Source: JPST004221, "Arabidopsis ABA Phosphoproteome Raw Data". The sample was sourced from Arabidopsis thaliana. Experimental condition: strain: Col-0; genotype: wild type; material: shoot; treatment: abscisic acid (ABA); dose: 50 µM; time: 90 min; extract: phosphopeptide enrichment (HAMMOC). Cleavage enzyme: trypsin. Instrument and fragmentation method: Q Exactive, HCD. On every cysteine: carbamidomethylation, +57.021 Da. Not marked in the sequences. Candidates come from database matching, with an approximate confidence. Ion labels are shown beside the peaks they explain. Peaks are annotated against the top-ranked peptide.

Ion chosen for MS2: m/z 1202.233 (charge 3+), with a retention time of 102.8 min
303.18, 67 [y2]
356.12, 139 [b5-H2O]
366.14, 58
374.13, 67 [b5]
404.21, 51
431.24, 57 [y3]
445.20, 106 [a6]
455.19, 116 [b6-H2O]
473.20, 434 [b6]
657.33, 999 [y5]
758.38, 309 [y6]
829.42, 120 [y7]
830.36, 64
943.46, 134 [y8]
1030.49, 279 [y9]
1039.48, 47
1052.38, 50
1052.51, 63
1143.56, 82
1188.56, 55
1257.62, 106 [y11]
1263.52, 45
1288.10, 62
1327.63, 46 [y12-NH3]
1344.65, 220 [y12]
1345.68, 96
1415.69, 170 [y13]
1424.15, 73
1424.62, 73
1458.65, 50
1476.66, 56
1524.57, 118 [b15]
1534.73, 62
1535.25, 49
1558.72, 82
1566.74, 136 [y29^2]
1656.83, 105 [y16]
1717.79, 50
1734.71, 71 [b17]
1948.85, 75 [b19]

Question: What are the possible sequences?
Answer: GGSGDVPPYDM[Oxidation]GNNM[Oxidation]PLTIGALASNLSNATPEQQR
Probability correct: 0.99

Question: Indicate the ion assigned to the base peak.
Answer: The peak at m/z 657.33 comes from y5, that is, the last 5 residues (PEQQR), charge 1+.

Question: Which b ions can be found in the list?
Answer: b5, b6, b15, b17 and b19.

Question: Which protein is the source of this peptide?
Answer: Polyadenylate-binding protein 2 (PAB2, P42731), residues 522 to 556; it is shared, with other genes numbering 1.

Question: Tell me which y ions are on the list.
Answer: y2, y3, y5, y6, y7, y8, y9, y11, y12, y13, y16 and y29.